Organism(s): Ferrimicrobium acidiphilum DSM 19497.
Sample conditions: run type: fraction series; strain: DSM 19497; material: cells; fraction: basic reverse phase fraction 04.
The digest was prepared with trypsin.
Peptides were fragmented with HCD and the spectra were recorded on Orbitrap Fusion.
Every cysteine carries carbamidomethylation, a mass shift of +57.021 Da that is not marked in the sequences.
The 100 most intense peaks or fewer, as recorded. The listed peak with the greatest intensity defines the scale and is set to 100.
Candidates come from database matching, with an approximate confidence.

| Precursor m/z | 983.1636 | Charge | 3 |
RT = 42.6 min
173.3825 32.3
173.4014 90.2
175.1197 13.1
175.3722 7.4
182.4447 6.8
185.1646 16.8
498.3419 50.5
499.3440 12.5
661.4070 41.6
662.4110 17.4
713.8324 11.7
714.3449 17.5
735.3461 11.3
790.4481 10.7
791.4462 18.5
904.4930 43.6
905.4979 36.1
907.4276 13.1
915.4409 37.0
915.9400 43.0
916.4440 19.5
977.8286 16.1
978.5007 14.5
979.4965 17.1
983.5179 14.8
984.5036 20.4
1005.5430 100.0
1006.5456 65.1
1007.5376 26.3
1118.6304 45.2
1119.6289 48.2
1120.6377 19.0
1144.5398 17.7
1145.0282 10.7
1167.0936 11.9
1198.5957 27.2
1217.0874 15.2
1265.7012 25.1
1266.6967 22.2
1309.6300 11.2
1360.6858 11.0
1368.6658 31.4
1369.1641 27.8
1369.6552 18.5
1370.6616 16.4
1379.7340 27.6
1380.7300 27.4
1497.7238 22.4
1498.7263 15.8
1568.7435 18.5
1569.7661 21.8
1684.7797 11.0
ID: VLSFDRPYGYGNGAANFLTNEYPLIR, very strong, 99%
Elemental formula: C136H199N35O39; Calculated monoisotopic mass: 2946.4664 Da; Intensity explained: 65%; Bonds covered: 13 of 25; Species: Ferrimicrobium acidiphilum; Order not shown by the fragments: V1-Y8, G9-Y10, G11-G13, P23-I25
Peak identities: 175.1197 = y1; 498.3419 = y4; 661.4070 = y5; 790.4481 = y6; 904.4930 = y7; 1005.5430 = y8; 1118.6304 = y9; 1265.7012 = y10; 1379.7340 = y11; 978.5007 = b8; 1198.5957 = b10; 713.8324 = b13²⁺; 1497.7238 = b14; 1568.7435 = b15; 915.4409 = b17²⁺; 1217.0874 = b22-NH3²⁺; 185.1646 = a2; 499.3440 = y4 M+1; 662.4110 = y5 M+1; 905.4979 = y7 M+1; 915.9400 = b17²⁺ M+1; 916.4440 = b17²⁺ M+2; 979.4965 = b8 M+1; 1006.5456 = y8 M+1; 1119.6289 = y9 M+1; 1120.6377 = y9 M+2; 1266.6967 = y10 M+1; 1380.7300 = y11 M+1; 1498.7263 = b14 M+1